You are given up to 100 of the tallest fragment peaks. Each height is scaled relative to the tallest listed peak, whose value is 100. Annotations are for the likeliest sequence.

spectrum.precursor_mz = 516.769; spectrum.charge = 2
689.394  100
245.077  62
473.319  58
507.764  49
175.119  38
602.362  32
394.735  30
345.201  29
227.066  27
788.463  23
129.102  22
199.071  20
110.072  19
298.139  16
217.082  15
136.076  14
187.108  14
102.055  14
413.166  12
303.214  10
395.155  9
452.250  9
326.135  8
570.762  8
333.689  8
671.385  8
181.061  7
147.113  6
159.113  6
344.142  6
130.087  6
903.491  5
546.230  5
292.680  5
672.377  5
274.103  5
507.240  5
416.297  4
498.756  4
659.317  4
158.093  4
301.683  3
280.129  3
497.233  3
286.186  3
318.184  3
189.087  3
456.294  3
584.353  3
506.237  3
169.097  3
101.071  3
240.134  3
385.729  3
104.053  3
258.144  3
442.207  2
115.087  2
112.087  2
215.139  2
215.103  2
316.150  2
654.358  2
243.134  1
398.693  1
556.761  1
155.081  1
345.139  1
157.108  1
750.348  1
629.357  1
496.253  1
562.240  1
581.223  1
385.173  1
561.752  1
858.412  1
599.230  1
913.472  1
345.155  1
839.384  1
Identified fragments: 175.12 -> y1; 303.21 -> y2; 416.30 -> y3; 473.32 -> y4; 602.36 -> y5; 301.68 -> y5²⁺; 689.39 -> y6; 345.20 -> y6²⁺; 788.46 -> y7; 394.74 -> y7²⁺; 903.49 -> y8; 452.25 -> y8²⁺; 245.08 -> b2; 344.14 -> b3; 858.41 -> b8; 157.11 -> y1-H2O; 158.09 -> y1-NH3; 286.19 -> y2-NH3; 456.29 -> y4-NH3; 584.35 -> y5-H2O; 292.68 -> y5-H2O²⁺; 671.39 -> y6-H2O; 385.73 -> y7-H2O²⁺; 227.07 -> b2-H2O; 326.14 -> b3-H2O; 413.17 -> b4-H2O; 599.23 -> b6-H2O; 102.06 -> a1; 217.08 -> a2; 316.15 -> a3; 507.76 -> precursor-H2O²⁺; 159.11 -> internal VS-CO; 169.10 -> internal VS-H2O; 187.11 -> internal VS; 215.10 -> internal DV; 274.10 -> internal SEG; 112.09 -> immonium R-NH3
Possible sequences:
* EDVSEGLKR, 0.99
Elemental formula: C42H73N13O17 | Monoisotopic mass: 1031.5247 Da | Share of listed intensity explained: 74% | Bonds covered: 8 of 8 | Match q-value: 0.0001 | Protein's organism: Mus musculus | Order taken from the database: none

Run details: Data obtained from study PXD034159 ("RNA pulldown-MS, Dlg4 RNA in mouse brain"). Species of origin: Mus musculus. Experimental condition: material: brain lysate; extract: RNA pulldown eluate (biotin elution). The peptides result from digestion with trypsin. What were the spectra measured on? Q Exactive HF.